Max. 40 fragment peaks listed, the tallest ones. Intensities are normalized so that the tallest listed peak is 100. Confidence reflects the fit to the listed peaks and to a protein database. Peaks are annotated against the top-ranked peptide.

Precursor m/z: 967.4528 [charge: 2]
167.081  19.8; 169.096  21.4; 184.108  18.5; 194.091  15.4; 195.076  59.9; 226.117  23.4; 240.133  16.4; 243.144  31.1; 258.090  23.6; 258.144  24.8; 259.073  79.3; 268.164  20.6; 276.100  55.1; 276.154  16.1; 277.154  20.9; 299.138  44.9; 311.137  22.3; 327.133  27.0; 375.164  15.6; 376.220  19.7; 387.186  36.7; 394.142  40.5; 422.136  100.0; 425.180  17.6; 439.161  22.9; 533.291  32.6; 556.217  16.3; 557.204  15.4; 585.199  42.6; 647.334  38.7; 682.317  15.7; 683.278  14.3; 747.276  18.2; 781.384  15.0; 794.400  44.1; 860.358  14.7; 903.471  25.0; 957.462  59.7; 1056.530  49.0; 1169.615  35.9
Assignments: 276.154 y(2); 533.291 y(4); 647.334 y(5); 794.400 y(6); 957.462 y(7); 1056.530 y(8); 1169.615 y(9); 276.100 b(2); 439.161 b(3); 258.144 y(2)-H2O; 387.186 y(3)-H2O; 258.090 b(2)-H2O; 259.073 b(2)-NH3; 375.164 b(3)-CH4SO; 422.136 b(3)-NH3; 585.199 b(4)-NH3; 747.276 b(5)-H2O; 860.358 b(6)-H2O; 243.144 int NK; 277.154 int YL; 299.138 int YY-CO; 311.137 int YF; 327.133 int YY; 376.220 int YLV; 425.180 int YFN
Suggested sequence: QM(ox)YYYLVYFNKEEK [confident]
Modified residues: oxidation on M2
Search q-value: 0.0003
Protein match: Nucleoid-associated protein (Fjoh_4924, A5FA46)
Organism: Flavobacterium johnsoniae
Order not shown by the fragments: Q1-M2, K11-E12, E13-K14

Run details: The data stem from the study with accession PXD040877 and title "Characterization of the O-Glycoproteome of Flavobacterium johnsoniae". Species of origin: Flavobacterium johnsoniae UW101. Sample details: strain: UW101; material: soluble fraction; extract: SDS-PAGE gel bands, trypsin digest. Peptides were generated by digestion with trypsin. The experiment used Orbitrap Fusion Lumos as its mass spectrometer.